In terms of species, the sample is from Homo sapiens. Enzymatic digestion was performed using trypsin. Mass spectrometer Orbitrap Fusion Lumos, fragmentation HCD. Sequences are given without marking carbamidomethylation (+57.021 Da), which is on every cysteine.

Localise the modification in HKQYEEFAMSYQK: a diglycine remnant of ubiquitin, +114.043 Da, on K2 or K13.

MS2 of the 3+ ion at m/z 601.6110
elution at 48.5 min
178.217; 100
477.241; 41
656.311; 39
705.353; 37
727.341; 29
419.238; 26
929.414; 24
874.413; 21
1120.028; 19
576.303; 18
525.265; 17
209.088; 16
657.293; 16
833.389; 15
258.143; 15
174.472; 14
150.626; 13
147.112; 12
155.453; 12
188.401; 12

It is on K2, making the peptide HK(gg)QYEEFAMSYQK. Judged by y5 at 656.311, y6 at 727.341 and b6 at 929.414, the fit is to K2 and not to K13.

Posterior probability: 0.99
Marked peaks:
ion	m/z
y5	656.311
y6	727.341
b6	929.414
y7	874.413
y4	525.265
y12++	833.389
y2-NH3	258.143
y1	147.112